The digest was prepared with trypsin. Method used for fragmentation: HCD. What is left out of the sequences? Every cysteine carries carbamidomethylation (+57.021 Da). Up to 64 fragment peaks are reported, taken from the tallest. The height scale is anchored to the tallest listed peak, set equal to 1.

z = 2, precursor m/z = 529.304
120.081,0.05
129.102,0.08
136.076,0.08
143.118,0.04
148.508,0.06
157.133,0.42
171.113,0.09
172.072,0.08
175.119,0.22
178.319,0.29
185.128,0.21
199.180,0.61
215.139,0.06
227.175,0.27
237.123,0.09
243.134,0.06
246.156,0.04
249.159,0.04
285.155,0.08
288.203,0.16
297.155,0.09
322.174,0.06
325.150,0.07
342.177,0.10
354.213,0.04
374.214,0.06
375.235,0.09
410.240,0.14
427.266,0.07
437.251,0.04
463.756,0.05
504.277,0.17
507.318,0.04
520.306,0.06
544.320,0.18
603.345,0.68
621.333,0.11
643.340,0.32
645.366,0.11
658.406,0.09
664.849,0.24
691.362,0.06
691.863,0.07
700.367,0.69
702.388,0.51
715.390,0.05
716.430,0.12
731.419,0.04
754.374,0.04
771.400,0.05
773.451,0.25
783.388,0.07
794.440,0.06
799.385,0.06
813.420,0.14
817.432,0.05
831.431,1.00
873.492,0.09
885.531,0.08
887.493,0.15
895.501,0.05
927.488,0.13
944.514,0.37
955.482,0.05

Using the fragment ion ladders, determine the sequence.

From precursor m/z 529.304 and charge 2+, the neutral mass comes to 1056.593 Da.

y series from the C-terminal end, starting value H2O + H+ (19.018):
y1 175.119: +156.101 = R
y3 375.235: +200.116 = possibly L/I + S, or T + V (order not shown)
y4 504.277: +129.042 = E
y5 603.345: +99.068 = V
y6 716.430: +113.085 = L/I
y7 773.451: +57.021 = G
y8 887.493: +114.042 = N
y9 944.514: +57.021 = G
From the final y ion to the whole peptide (MH+): 113.09 = L/I

The b series is read from the N-terminus and starts from a proton (1.007):
b2 171.113: +170.106 = possibly A + V, or G + L/I (order not shown)
b3 285.155: +114.042 = N
b4 342.177: +57.022 = G

Result: LGNGLVE[200.116 Da]R, incomplete where a mass is shown. L is written for L/I.

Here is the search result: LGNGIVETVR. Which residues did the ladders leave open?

TV accounts for the 200.116 gap (calc. 200.116).
Calculated mass 1056.593 Da; observed 1056.593 Da.

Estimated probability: 99%
Annotation:
- 175.119: y1
- 375.235: y3
- 504.277: y4
- 603.345: y5
- 716.430: y6
- 773.451: y7
- 887.493: y8
- 944.514: y9
- 171.113: b2
- 285.155: b3
- 342.177: b4
- 927.488: y9-NH3
- 463.756: y9-H2O++
- 325.150: b4-NH3
- 437.251: b5-H2O
- 143.118: a2